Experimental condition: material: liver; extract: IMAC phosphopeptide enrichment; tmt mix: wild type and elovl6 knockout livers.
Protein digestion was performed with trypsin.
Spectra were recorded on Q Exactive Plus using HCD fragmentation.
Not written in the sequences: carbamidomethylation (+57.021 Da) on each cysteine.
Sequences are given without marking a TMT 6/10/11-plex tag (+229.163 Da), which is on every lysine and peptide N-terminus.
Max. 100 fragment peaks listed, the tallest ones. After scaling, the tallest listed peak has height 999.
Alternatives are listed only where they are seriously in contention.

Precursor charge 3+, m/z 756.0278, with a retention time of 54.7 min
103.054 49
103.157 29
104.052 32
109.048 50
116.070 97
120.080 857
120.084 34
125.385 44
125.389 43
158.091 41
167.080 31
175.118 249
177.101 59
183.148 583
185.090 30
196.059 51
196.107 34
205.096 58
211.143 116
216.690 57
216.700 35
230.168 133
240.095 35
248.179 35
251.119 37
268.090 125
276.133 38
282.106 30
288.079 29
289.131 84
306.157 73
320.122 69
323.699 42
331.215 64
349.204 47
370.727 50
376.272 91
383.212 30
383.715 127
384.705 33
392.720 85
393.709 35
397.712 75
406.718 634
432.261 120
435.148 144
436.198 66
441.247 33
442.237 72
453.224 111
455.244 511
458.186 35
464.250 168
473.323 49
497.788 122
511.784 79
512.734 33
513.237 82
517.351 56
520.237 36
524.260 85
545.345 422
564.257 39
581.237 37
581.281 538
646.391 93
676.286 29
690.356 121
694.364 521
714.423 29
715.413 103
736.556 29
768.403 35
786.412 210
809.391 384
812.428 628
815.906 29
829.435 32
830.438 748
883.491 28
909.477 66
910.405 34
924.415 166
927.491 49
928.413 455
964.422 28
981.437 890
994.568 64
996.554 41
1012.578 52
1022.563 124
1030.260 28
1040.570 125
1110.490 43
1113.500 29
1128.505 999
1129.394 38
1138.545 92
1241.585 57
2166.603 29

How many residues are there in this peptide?
Residues: 18.

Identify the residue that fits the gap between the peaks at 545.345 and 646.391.
Difference 101.046, in line with threonine (T) (residue mass 101.048).

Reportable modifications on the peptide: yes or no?
Yes. Present: phosphorylation on S5.

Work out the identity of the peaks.
175.118 [y1 +R]; 306.157 [y2 +M]; 453.224 [y3 +F]; 524.260 [y4 +A]; 581.281 [y5 +G]; 694.364 [y6 +L]; 809.391 [y7 +D]; 924.415 [y8 +D]; 981.437 [y9 +G]; 1128.505 [y10 +F]; 1241.585 [y11 +I]; 331.215 [b1 +T]; 432.261 [b2 +T]; 545.345 [b3 +L]; 646.391 [b4 +T]; 928.413 [b6 +S(ph)D]; 1138.545 [b8 +PI]; 158.091 [y1-NH3]; 289.131 [y2-NH3]; 436.198 [y3-NH3]; 564.257 [y5-NH3]; 1110.490 [y10-H2O]; 715.413 [b5-H3PO4]; 830.438 [b6-H3PO4]; 910.405 [b6-H2O]; 927.491 [b7-H3PO4]; 1040.570 [b8-H3PO4]; 517.351 [a3]; 177.101 [int FG-CO]; 183.148 [int PI-CO]; 205.096 [int FG]; 211.143 [int PI]; 276.133 [int GAF]; 288.079 [int GDD]; 320.122 [int FGD]; 435.148 [int FGDD]; 104.052 [immonium M]; 120.080 [immonium F]; 230.168 [cleaved tag]

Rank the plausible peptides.
TTLTS(ph)DPIFGDDLGAFMR - 99%

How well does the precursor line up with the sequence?
Calculated m/z: 756.0270; error: +1.1 ppm.

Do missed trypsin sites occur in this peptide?
None were missed.

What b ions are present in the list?
b1, b2, b3, b4, b6 and b8.